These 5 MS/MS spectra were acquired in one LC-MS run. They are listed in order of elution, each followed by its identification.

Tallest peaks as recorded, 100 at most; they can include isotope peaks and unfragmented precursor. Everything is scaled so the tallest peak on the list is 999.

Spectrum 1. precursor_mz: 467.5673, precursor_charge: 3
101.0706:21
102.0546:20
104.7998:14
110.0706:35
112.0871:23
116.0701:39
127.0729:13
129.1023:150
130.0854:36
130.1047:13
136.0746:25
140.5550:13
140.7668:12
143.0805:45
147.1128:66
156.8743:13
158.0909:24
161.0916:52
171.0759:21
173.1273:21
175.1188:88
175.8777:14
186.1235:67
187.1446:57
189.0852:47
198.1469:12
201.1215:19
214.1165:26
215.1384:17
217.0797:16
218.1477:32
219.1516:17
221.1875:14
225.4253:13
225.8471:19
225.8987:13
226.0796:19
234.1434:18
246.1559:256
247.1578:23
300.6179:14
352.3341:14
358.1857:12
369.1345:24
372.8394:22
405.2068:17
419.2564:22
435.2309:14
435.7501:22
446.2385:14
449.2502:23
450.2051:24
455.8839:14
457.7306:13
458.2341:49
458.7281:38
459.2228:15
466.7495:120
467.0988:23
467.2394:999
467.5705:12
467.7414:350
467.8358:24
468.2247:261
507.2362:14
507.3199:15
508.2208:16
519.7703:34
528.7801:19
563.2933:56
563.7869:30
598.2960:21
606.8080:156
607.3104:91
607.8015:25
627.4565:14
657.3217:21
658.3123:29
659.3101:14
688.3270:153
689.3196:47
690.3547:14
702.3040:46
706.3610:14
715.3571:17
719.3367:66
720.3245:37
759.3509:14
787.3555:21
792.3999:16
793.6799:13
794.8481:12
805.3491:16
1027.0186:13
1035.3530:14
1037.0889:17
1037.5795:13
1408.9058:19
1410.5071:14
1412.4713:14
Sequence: STSSGHREISSPR
ID confidence: near certain
Formula: C55H93N21O22; Calculated monoisotopic mass: 1399.6804 Da; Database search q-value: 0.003; From protein: Zinc finger CCCH-type antiviral protein 1 (ZC3HAV1, Q7Z2W4)
Peak assignments: 102.05 is imm. E | 110.07 is imm. H | 112.09 is imm. R-NH3 | 158.09 is y_1-NH3 | 161.09 is a_2 | 171.08 is b_2-H2O | 175.12 is y_1 | 189.09 is b_2 | 446.24 is y_4 | 467.57 is precursor+++ | 519.77 is y_9++ | 563.29 is y_10++ | 598.30 is y_11-NH3++ | 606.81 is y_11++ | 607.31 is y_11++ M+1 | 657.32 is y_12++

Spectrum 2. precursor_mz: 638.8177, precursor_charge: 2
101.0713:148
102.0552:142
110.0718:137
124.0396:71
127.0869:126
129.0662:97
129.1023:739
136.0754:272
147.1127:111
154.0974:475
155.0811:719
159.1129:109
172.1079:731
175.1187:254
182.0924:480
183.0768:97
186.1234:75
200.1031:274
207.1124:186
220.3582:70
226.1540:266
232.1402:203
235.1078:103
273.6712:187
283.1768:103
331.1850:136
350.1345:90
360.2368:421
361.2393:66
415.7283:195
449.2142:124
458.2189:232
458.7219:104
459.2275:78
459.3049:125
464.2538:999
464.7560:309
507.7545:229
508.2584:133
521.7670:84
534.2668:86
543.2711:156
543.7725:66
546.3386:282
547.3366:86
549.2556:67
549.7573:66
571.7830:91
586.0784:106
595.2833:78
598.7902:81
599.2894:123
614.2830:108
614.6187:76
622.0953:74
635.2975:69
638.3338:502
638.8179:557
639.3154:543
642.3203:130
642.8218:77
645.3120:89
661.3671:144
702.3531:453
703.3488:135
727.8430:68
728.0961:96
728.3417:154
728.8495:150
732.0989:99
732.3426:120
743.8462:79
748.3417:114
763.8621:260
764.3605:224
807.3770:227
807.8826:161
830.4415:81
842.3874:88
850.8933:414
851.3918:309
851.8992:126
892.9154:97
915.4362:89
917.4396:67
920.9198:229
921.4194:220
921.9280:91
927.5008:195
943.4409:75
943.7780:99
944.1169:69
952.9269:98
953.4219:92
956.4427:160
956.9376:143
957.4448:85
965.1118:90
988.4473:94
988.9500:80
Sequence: AYDPKGGLDNAR
ID confidence: near certain
Formula: C54H85N17O19; Calculated monoisotopic mass: 1275.6208 Da; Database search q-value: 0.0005; From protein: Glutamine synthetase (GLUL, P15104)
Peak assignments: 136.08 is imm. Y | 175.12 is y_1 | 207.11 is a_2 | 235.11 is b_2 | 283.18 is int PKG | 350.13 is b_3 | 415.73 is y_8++ | 464.25 is y_9++ | 464.76 is y_9++ M+1 | 521.77 is y_10++ | 638.82 is precursor++ | 639.32 is precursor++ M+1 | 702.35 is y_7 | 830.44 is y_8 | 917.44 is b_9 | 927.50 is y_9

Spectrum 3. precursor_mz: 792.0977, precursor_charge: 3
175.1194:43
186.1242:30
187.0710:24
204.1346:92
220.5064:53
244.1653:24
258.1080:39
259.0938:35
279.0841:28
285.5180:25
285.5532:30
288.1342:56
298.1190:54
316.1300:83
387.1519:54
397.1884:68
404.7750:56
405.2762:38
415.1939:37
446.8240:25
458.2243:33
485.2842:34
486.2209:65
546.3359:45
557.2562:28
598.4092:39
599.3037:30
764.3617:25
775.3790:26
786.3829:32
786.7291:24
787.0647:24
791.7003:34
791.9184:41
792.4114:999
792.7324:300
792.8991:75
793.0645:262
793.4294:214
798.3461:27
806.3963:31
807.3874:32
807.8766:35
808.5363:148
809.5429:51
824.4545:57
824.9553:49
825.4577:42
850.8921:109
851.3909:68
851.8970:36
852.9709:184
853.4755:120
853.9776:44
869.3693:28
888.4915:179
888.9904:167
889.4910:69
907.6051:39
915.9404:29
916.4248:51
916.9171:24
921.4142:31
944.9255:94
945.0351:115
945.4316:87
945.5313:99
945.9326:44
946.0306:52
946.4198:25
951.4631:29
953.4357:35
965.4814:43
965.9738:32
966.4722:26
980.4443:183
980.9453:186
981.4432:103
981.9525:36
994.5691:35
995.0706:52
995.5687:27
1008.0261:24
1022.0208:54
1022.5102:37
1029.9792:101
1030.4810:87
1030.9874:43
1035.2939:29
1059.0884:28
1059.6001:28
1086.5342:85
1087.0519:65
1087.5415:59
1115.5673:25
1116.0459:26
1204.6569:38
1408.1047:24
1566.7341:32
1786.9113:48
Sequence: AGEEVIAGPERENDVPLVVRPK
ID confidence: very likely
Formula: C103H172N30O34; Calculated monoisotopic mass: 2373.2652 Da; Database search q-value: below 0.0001; From protein: G-protein coupled receptor-associated sorting protein 2 (GPRASP2, Q96D09)
Peak assignments: 244.17 is y_2 | 258.11 is b_3 | 387.15 is b_4 | 404.78 is y_7++ | 405.28 is y_7++ M+1 | 415.19 is int ERE | 458.22 is a_5 | 486.22 is b_5 | 598.41 is y_5 | 599.30 is b_6 | 806.40 is b_9-H2O | 808.54 is y_7 | 809.54 is y_7 M+1 | 824.45 is y_14++ | 824.96 is y_14++ M+1 | 825.46 is y_14++ M+2 | 852.97 is y_15++ | 853.48 is y_15++ M+1 | 853.98 is y_15++ M+2 | 888.49 is y_16++ | 888.99 is y_16++ M+1 | 889.49 is y_16++ M+2 | 907.61 is y_8 | 945.04 is y_17++ | 945.53 is y_17++ M+1 | 946.03 is y_17++ M+2 | 994.57 is y_18++ | 995.07 is y_18++ M+1 | 995.57 is y_18++ M+2 | 1059.09 is y_19++ | 1566.73 is b_15

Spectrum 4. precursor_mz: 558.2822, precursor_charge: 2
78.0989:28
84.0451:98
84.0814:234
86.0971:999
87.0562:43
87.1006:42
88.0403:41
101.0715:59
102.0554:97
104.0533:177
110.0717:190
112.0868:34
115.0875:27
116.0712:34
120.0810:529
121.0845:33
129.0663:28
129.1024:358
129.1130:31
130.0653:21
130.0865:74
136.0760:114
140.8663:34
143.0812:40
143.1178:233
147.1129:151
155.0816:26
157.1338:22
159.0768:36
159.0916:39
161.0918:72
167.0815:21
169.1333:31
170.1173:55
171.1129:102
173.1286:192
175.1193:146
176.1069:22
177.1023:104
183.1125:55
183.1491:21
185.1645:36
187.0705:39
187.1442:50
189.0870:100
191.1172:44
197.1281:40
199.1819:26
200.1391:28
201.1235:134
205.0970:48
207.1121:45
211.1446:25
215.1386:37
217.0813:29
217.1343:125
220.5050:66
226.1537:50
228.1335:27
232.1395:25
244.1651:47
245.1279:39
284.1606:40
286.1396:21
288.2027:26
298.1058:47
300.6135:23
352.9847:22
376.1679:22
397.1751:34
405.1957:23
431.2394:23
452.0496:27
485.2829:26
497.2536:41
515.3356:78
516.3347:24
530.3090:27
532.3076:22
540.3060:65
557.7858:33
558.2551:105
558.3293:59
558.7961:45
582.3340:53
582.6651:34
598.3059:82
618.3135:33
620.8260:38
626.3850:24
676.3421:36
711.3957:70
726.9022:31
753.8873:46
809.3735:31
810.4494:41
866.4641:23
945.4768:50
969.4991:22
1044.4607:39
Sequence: STPAPKEEEK
ID confidence: very likely
Formula: C47H78N12O19; Calculated monoisotopic mass: 1114.5506 Da; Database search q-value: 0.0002; From protein: E3 ubiquitin-protein ligase UBR5 (UBR5, O95071)
Peak assignments: 84.05 is imm. E-H2O | 84.08 is imm. K-NH3 | 102.06 is imm. E | 129.10 is y_1-H2O | 130.09 is y_1-NH3 | 147.11 is y_1 | 161.09 is a_2 | 189.09 is b_2 | 286.14 is b_3 | 405.20 is y_3

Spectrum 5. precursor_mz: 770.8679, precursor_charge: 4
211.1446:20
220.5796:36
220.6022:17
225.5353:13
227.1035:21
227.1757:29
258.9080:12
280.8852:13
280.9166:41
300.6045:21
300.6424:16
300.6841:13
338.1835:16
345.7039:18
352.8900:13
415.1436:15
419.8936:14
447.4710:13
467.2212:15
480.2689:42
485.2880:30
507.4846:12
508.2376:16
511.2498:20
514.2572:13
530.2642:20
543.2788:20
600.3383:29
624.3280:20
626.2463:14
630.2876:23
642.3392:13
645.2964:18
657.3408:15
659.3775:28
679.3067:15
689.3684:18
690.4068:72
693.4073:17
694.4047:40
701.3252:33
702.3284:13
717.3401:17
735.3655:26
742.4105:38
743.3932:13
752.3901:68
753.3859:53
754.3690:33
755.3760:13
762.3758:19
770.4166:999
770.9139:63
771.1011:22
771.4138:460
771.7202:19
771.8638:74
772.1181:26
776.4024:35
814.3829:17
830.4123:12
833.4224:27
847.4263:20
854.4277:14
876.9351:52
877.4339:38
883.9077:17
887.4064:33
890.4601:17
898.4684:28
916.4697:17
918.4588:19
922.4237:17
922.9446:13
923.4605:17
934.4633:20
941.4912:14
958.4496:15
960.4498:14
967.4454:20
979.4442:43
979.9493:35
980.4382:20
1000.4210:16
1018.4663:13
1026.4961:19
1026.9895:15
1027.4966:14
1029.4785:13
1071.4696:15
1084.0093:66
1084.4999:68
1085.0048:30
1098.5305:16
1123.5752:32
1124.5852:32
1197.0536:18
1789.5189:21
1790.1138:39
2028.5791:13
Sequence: KQAQVATGGGPGAPPGSQPDYSAAWAEYYR
ID confidence: very likely
Formula: C137H198N38O44; Calculated monoisotopic mass: 3079.4424 Da; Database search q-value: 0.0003; From protein: Far upstream element-binding protein 2 (KHSRP, Q92945)
Peak assignments: 338.18 is y_2 | 630.29 is y_4 | 701.33 is y_5 | 702.33 is y_5 M+1 | 887.41 is y_6 | 898.47 is b_10 | 958.45 is y_7 | 979.44 is y_17++ | 979.95 is y_17++ M+1 | 1026.50 is b_22++ | 1026.99 is b_22++ M+1 | 1027.50 is b_22++ M+2 | 1029.48 is y_8 | 1123.58 is b_13 | 1124.59 is b_13 M+1

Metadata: This sample is of Homo sapiens origin. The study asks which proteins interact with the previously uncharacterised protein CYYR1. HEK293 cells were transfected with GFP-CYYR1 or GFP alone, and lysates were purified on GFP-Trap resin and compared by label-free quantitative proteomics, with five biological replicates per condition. Experimental condition: strain: HEK293; material: cell lysate; extract: GFP-Trap affinity pull-down. The sample was digested using trypsin. Acquisition details: instrument Q Exactive HF-X, fragmentation HCD.